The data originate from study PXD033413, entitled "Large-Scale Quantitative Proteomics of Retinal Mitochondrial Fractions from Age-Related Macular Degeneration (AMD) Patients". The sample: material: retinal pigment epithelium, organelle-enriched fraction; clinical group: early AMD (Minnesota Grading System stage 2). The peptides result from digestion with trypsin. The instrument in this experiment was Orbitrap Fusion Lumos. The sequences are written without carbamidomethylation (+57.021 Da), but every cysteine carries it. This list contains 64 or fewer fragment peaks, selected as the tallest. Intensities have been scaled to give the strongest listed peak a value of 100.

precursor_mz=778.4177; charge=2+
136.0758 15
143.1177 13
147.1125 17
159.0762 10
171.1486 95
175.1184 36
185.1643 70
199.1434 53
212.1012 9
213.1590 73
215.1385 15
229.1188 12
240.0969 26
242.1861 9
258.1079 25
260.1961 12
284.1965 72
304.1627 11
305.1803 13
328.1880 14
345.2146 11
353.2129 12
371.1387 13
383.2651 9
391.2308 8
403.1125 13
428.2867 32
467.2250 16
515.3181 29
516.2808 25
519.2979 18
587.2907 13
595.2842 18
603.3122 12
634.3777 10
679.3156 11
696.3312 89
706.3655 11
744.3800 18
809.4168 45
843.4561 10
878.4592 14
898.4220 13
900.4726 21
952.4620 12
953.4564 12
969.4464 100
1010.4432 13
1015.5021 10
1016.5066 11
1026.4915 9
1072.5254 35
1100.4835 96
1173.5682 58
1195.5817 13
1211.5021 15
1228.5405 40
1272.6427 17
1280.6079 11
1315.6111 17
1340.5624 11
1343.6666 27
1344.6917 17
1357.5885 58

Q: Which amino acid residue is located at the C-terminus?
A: Lysine [K].

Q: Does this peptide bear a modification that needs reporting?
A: None.

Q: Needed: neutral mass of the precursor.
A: Computed: 1554.821 Da. Method: (m/z − 1.00728) × 2.

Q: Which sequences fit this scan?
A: IVAVTGDGVNDSPALK
Confidence in the match: 99%

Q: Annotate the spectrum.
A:
147.1125  y1
185.1643  a2
213.1590  b2
242.1861  y2-H2O
260.1961  y2
284.1965  b3
383.2651  b4
428.2867  y4
515.3181  y5
587.2907  y12^2+
843.4561  y8
900.4726  y9
1015.5021  y10
1016.5066  y10 13C
1072.5254  y11
1173.5682  y12
1272.6427  y13
1343.6666  y14